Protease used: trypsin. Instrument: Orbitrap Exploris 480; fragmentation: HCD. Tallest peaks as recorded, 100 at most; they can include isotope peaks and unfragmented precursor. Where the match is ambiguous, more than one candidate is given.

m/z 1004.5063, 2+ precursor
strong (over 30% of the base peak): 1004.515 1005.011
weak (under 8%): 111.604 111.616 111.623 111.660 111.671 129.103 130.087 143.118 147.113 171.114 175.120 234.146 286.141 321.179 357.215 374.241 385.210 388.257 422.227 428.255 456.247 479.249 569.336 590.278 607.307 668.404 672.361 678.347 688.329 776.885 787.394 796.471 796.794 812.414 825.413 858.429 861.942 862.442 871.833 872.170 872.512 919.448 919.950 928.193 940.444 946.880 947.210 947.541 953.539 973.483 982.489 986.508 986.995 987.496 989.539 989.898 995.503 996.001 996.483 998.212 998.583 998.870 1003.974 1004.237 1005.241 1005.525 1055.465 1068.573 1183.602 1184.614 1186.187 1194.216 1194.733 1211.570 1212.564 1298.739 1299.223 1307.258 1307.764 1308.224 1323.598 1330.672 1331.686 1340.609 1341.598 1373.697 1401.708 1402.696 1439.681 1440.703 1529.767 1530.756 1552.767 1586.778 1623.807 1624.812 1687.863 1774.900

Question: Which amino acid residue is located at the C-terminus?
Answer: The residue is lysine (K).

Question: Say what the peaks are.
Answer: 129.10 = y1-H2O | 130.09 = y1-NH3 | 143.12 = a2 | 147.11 = y1 | 171.11 = b2 | 234.15 = y2 | 286.14 = b3 | 321.18 = y3 | 357.22 = a4 | 385.21 = b4 | 422.23 = y4 | 428.26 = a5 | 456.25 = b5 | 479.25 = y5 | 569.34 = b6 | 590.28 = y6-NH3 | 607.31 = y6 | 668.40 = b7 | 678.35 = y7 | 776.89 = y14 2+ | 812.41 = y15 2+ | 825.41 = y8 | 861.94 = y16 2+ | 862.44 = y16 2+ 13C | 919.45 = y17 2+ | 919.95 = y17 2+ 13C | 940.44 = y9 | 953.54 = b9 | 995.50 = p-H2O 2+ | 996.00 = p-H2O 2+ 13C | 1055.47 = y10 | 1068.57 = b10 | 1183.60 = b11 | 1184.61 = b11 13C | 1211.57 = y11 | 1212.56 = y11 13C | 1323.60 = y12-NH3 | 1330.67 = b12 | 1331.69 = b12 13C | 1340.61 = y12 | 1401.71 = b13 | 1439.68 = y13 | 1529.77 = b14 | 1552.77 = y14 | 1586.78 = b15 | 1623.81 = y15 | 1624.81 = y15 13C

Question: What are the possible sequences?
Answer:
#1 GLDVALVERDDFAQGTSSK (0.99)

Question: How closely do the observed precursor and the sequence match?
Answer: Calc. m/z 1004.5027, error +3.6 ppm.